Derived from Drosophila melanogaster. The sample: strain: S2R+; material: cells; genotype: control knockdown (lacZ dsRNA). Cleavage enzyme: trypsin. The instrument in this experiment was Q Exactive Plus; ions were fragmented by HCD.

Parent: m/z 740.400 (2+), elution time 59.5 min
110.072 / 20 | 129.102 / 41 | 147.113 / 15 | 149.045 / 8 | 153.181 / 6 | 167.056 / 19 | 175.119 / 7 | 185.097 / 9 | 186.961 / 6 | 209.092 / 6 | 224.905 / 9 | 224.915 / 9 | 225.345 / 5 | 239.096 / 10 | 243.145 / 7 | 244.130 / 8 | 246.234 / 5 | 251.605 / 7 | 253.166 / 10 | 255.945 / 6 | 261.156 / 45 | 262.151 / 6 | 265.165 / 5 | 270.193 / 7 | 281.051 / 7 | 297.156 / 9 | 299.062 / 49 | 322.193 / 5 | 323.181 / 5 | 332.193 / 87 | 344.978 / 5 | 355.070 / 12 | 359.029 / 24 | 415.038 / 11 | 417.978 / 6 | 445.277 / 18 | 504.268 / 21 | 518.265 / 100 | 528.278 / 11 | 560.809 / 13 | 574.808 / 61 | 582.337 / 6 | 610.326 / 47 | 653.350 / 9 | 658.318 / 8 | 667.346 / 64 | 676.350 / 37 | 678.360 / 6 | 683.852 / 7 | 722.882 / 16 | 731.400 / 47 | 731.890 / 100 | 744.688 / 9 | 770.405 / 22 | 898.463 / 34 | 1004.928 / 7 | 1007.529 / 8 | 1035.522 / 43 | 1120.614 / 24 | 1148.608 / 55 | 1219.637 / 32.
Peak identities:
147.113: y1
261.156: y2
332.193: y3
445.277: y4
582.337: y5
683.852: y11(2+)
270.193: b2
528.278: b4
770.405: b6
898.463: b7
1035.522: b8
518.265: b8(2+)
1148.608: b9
574.808: b9(2+)
1219.637: b10
610.326: b10(2+)
667.346: b11(2+)
129.102: y1-H2O
243.145: y2-H2O
244.130: y2-NH3
253.166: b2-NH3
1007.529: a8
1120.614: a9
731.400: parent-H2O(2+)
731.890: parent-NH3(2+)
110.072: imm H
What it could be: {"LREELEQHIANK": 0.99}
Modifications: none | Molecular formula: C63H106N20O21 | Theoretical neutral mass: 1478.7841 Da | Explained intensity: 71% | Cleavages seen: 9 of 11 | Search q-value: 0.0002 | Protein's organism: Drosophila melanogaster | Order taken from the database: L5-E6